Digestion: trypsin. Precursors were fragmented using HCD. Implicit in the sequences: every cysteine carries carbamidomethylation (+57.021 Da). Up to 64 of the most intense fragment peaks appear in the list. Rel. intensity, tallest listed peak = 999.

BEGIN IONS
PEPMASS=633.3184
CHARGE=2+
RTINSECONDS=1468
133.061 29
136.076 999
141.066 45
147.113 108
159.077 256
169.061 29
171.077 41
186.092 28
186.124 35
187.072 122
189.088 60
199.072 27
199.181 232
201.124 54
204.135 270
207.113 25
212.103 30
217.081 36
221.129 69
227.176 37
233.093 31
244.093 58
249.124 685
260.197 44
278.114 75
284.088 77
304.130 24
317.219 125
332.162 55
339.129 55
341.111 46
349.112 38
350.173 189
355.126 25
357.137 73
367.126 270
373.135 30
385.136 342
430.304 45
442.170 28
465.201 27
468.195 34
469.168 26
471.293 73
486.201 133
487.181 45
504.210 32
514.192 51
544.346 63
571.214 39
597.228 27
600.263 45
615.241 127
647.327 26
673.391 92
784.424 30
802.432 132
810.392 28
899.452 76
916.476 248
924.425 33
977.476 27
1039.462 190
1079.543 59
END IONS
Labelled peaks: {"147.113": "y1", "260.197": "y2", "647.327": "y5", "810.392": "y6", "924.425": "y7", "1039.462": "y8", "227.176": "b2", "199.181": "a2", "136.076": "imm(Y)"}
First choice: LIDNYEEEIK
ID confidence: firm
Precursor error: +2.8 ppm
Stretches of unproven order: none